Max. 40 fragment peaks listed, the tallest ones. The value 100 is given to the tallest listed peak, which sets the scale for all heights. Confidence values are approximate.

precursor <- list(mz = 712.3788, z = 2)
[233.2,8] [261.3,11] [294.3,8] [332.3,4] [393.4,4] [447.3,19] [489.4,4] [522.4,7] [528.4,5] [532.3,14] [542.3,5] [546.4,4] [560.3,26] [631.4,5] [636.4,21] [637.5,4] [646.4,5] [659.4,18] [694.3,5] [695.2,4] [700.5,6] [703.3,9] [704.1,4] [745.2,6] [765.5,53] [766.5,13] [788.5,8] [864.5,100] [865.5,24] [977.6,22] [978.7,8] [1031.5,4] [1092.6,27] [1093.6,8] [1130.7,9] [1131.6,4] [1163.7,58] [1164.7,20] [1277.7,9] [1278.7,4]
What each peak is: {"y2 +FK": 294.3, "y3 +V": 393.4, "y4 +E": 522.4, "y5 +N": 636.4, "y6 +E": 765.5, "y7 +V": 864.5, "y8 +I": 977.6, "y8++": 489.4, "y9 +D": 1092.6, "y10 +A": 1163.7, "b2 +FL": 261.3, "b3 +A": 332.3, "b4 +D": 447.3, "b5 +I": 560.3, "b6 +V": 659.4, "b7 +E": 788.5, "b9 +NE": 1031.5, "b10 +V": 1130.7, "b11 +F": 1277.7, "b5-H2O": 542.3, "a2": 233.2, "a5": 532.3, "a6": 631.4, "parent-H2O++": 703.3, "y5 iso1": 637.5, "y6 iso1": 766.5, "y7 iso1": 865.5, "y8 iso1": 978.7, "y9 iso1": 1093.6, "b10 iso1": 1131.6, "y10 iso1": 1164.7, "b11 iso1": 1278.7}
Leading candidate: FLADIVENEVFK (very strong)
Chemical formula: C67H102N14O20; Calculated monoisotopic mass: 1422.7395 Da; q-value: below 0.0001; Observed mass: 1422.743 Da; Stretches of unproven order: F1-L2

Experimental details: Species listed for the study: Bathymodiolus thermophilus and Bathymodiolus azoricus. Sample conditions: material: gill tissue. Protein cleavage by trypsin. MS2 resolution: low (0.5 m/z tolerance).